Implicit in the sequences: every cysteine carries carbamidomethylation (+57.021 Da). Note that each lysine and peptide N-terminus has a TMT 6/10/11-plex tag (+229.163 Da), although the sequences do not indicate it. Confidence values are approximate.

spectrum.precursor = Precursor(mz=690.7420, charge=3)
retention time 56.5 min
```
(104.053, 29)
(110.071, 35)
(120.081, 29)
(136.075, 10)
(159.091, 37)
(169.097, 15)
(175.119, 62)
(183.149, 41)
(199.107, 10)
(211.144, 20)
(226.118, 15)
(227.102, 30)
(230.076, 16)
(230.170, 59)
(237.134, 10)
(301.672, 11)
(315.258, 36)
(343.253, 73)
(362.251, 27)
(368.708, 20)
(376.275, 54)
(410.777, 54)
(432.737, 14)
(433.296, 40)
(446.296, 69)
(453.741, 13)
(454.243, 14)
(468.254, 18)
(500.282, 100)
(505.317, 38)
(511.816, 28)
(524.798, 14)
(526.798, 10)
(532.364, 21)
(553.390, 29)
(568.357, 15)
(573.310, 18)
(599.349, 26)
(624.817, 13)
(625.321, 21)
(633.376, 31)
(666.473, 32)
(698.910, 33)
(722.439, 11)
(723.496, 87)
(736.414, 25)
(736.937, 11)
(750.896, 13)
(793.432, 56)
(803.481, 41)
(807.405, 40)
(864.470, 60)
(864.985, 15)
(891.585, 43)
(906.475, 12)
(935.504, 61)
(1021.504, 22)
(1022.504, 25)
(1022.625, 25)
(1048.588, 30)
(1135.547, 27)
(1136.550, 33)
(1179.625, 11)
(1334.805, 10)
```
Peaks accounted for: 175.119 (y1 +R), 500.282 (y4 +PID), 599.349 (y5 +V), 736.414 (y6 +H), 368.708 (y6^2), 793.432 (y7 +G), 864.470 (y8 +A), 432.737 (y8^2), 935.504 (y9 +A), 468.254 (y9^2), 1048.588 (y10 +L), 524.798 (y10^2), 1179.625 (y11 +M), 343.253 (b1 +I), 553.390 (b3 +PL), 666.473 (b4 +L), 723.496 (b5 +G), 891.585 (b7 +PA), 1022.625 (b8 +M), 1334.805 (b12), 750.896 (y15-17^2), 315.258 (a1), 169.097 (int. PA), 183.149 (int. PL-28), 211.144 (int. PL), 226.118 (int. GPA), 237.134 (int. HV), 104.053 (M immonium), 110.071 (H immonium), 230.170 (cleaved tag)
Possible peptides:
1) IPLLGPAMLAAGHVPIDR (confidence 99%)
PTMs: only the fixed ones; Precursor mass error: +0.9 ppm; Cleavages seen: 13 of 17; Measured neutral mass: 2069.204 Da; Residues the ladder does not order: P2-L3, P6-A7, P15-D17

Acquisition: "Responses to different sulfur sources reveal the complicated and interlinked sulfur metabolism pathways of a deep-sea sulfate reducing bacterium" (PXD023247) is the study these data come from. Organism(s): Oceanidesulfovibrio marinus. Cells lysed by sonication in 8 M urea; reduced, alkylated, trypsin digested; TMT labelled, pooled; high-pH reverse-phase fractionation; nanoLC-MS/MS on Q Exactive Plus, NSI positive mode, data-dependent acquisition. Recorded for this sample: run type: fraction series; strain: CS1; material: cells. Proteolysis was carried out with trypsin. Fragmentation by HCD; spectra measured on Q Exactive Plus.